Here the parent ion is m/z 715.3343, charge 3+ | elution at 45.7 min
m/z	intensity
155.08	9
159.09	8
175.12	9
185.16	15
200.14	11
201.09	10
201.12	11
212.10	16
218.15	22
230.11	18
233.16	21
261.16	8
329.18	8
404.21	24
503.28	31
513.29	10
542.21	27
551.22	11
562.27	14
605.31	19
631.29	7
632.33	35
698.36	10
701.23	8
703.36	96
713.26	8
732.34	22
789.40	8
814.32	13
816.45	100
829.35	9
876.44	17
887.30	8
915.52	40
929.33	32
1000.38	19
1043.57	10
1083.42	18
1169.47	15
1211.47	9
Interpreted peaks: 816.45 -> y8 | 703.36 -> y7 | 915.52 -> y9 | 632.33 -> y6 | 929.33 -> b8 | 503.28 -> y5 | 404.21 -> y4 | 218.15 -> y2 | 1000.38 -> b9 | 1083.42 -> b10-H2O | 230.11 -> internal-TQ | 212.10 -> internal-TQ-H2O | 562.27 -> b5 | 814.32 -> b7 | 201.12 -> y2-NH3 | 200.14 -> y2-H2O | 1043.57 -> y10 | 513.29 -> y10-H2O++ | 201.09 -> internal-AE | 1211.47 -> b11-H2O | 701.23 -> internal-PM[+15.9949]FGC[+47.9847]T | 713.26 -> b6 | 329.18 -> y3-H2O
Top candidate: LPM[+15.9949]FGC[+47.9847]TDATQVLAEVGEAK
How sure: 85%
Molecular formula: C90H146N22O34S2 | Calculated mass: 2142.9813 Da | Precursor mass error: -0.1 ppm | Matched intensity: 72% | Protein match: Ribulose bisphosphate carboxylase small subunit, chloroplastic (LOC107771723, Q84QE5) | Location: 129-148 | Measured neutral mass: 2142.981 Da | Residues whose order the peaks leave open: L1-G5, G17-E18, A19-K20

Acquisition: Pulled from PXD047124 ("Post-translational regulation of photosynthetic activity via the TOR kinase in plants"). In terms of species, the sample is from Nicotiana benthamiana. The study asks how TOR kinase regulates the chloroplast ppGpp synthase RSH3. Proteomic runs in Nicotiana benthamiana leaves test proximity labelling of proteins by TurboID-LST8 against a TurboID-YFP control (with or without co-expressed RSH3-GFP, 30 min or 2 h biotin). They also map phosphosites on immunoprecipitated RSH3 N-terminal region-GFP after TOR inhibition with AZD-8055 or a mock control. Conditions of this sample: material: leaf; treatment: biotin labelling; time: 30 min; extract: streptavidin enrichment of biotinylated proteins. Digestion enzyme: trypsin. Instrument: Q Exactive, HCD.